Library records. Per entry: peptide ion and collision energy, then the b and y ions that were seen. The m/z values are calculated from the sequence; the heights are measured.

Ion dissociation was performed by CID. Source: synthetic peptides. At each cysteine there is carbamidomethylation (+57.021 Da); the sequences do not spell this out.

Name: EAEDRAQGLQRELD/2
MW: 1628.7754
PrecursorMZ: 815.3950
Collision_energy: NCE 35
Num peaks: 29
247.129 1 y2
330.130 1 b3
376.171 1 y3
429.191 1 b8^2
445.157 1 b4
515.270 2 y9^2
532.273 4 y4
593.320 100 y10^2
601.258 4 b5
627.813 11 b11^2
650.834 52 y11^2
660.331 4 y5
672.295 3 b6
692.334 31 b12^2
715.355 3 y12^2
748.876 31 b13^2
750.874 39 y13^2
773.415 2 y6
800.353 2 b7
830.437 9 y7
857.375 1 b8
958.495 3 y8
970.459 5 b9
1029.532 11 y9
1098.517 4 b10
1185.633 1 y10
1300.660 1 y11
1429.703 1 y12
1500.740 1 y13

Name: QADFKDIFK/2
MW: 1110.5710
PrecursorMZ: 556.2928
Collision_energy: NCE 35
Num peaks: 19
200.103 9 b2
294.181 26 y2
315.130 13 b3
353.164 2 b6^2
399.231 75 y6^2
407.265 100 y3
456.745 29 y7^2
462.198 6 b4
483.240 21 b8^2
492.263 31 y8^2
522.292 36 y4
590.293 5 b5
650.387 23 y5
705.320 34 b6
797.456 41 y6
818.404 18 b7
912.483 65 y7
965.473 40 b8
983.520 17 y8

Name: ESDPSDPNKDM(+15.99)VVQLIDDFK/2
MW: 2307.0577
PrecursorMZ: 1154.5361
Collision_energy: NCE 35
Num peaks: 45
409.208 4 y3
429.162 1 b4
516.194 1 b5
524.235 5 y4
543.223 1 b10^2
612.321 1 y10^2
616.740 1 b11^2
631.221 4 b6
637.319 4 y5
666.275 1 b12^2
669.834 1 y11^2
728.273 1 b7
733.882 1 y12^2
750.403 5 y6
779.838 1 b14^2
790.903 1 y13^2
836.380 1 b15^2
839.429 42 y14^2
842.316 3 b8
878.462 4 y7
896.943 2 y15^2
940.459 1 y16^2
950.436 1 b17^2
970.411 1 b9
977.530 5 y8
988.985 100 y17^2
1007.949 2 b18^2
1076.599 4 y9
1081.483 1 b19^2
1085.438 3 b10
1090.015 8 y19^2
1223.634 6 y10
1232.474 1 b11
1331.542 1 b12
1338.661 3 y11
1430.610 3 b13
1466.756 1 y12
1558.669 1 b14
1580.799 1 y13
1671.753 1 b15
1677.852 15 y14
1784.837 2 b16
1792.879 1 y15
1879.911 1 y16
1899.864 3 b17

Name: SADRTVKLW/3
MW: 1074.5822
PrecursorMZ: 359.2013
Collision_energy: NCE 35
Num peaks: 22
159.076 14 b2
205.097 6 y1
215.606 1 b4^2
223.642 1 y3^2
266.130 1 b5^2
273.176 1 y4^2
274.103 1 b3
315.664 2 b6^2
318.181 1 y2
323.700 1 y5^2
379.711 1 b7^2
401.750 5 y6^2
430.204 1 b4
436.253 5 b8^2
446.276 5 y3
459.264 100 y7^2
494.782 24 y8^2
531.252 1 b5
545.345 1 y4
630.321 1 b6
646.392 1 y5
758.416 1 b7

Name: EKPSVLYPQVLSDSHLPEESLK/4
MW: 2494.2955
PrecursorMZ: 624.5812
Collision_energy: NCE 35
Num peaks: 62
258.145 1 b2
260.197 1 y2
271.153 1 b5^2
303.161 1 y5^2
327.695 1 b6^2
347.185 1 y9^3
347.229 1 y3
351.687 1 y6^2
355.198 1 b3
385.528 1 y10^3
408.229 1 y7^2
409.226 4 b7^2
414.538 1 y11^3
442.230 1 b4
452.233 1 y12^3
457.753 1 b8^2
476.271 1 y4
476.759 1 y8^2
485.256 1 y13^3
520.275 7 y9^2
521.782 4 b9^2
527.942 2 y14^3
541.298 3 b5
560.293 100 y15^3
571.316 5 b10^2
577.788 4 y10^2
598.653 1 b16^3
605.314 6 y5
614.648 18 y16^3
652.342 1 y17^3
654.382 3 b6
674.018 1 b18^3
677.846 15 y12^2
685.365 1 y18^3
702.367 3 y6
714.376 1 y19^3
717.032 1 b19^3
727.380 11 y13^2
728.888 3 b13^2
746.727 5 y20^3
772.404 1 b14^2
789.425 1 y21^3
791.410 5 y14^2
815.451 1 y7
817.445 13 b7
839.936 50 y15^2
840.933 9 b15^2
897.475 1 b16^2
914.498 1 b8
921.468 6 y16^2
952.510 1 y8
978.010 1 y17^2
1010.523 1 b18^2
1027.544 1 y18^2
1039.542 1 y9
1042.557 1 b9
1118.560 1 b20^2
1119.586 1 y20^2
1141.625 1 b10
1154.569 1 y10
1183.634 1 y21^2
1241.601 1 y11